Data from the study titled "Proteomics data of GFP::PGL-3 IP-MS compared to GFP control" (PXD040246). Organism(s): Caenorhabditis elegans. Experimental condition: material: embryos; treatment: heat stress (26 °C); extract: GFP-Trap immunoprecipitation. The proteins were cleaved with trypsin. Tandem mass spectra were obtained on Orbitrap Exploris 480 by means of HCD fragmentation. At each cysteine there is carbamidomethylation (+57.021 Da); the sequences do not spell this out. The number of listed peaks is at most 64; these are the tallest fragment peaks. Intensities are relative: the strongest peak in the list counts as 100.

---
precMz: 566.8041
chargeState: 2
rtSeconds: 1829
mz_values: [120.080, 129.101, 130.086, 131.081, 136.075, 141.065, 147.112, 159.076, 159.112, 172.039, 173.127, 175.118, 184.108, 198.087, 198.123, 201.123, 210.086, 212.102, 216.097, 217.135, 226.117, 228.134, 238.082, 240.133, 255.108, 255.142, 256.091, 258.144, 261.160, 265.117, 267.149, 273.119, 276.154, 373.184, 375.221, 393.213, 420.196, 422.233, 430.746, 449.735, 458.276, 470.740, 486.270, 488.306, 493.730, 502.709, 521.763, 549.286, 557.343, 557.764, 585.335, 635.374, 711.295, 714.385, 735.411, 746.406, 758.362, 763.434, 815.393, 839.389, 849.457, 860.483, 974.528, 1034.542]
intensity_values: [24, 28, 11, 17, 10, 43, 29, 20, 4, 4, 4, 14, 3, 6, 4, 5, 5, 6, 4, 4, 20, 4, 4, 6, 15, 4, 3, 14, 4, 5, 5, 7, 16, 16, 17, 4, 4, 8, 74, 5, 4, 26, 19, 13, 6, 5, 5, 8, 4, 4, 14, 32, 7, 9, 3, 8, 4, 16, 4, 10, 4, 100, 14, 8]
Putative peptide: GTNPQFLVEK (0.99)
PTMs: none
Chemical formula: C51H81N13O16
Monoisotopic mass: 1131.5924 Da
Intensity explained: 75%
Bonds covered: 8 of 9
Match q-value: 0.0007
Source protein: Pre-mRNA-splicing factor 38 (prp-38, Q18942)
Measured neutral mass: 1131.594 Da
Order taken from the database: G1-T2
Annotated peaks: 120.080 F immonium | 129.101 y1-H2O | 130.086 y1-NH3 | 131.081 a2 | 141.065 b2-H2O | 147.112 y1 | 159.076 b2 | 184.108 NP-CO internal | 198.087 TN-H2O internal | 198.123 PQ-CO internal | 212.102 NP internal | 216.097 TN internal | 226.117 PQ internal | 255.108 b3-H2O | 256.091 b3-NH3 | 258.144 y2-H2O | 261.160 FL internal | 273.119 b3 | 276.154 y2 | 373.184 PQF internal | 375.221 y3 | 422.233 y7-NH3++ | 430.746 y7++ | 486.270 PQFL internal | 488.306 y4 | 585.335 PQFLV internal | 635.374 y5 | 746.406 y6-NH3 | 763.434 y6 | 860.483 y7 | 974.528 y8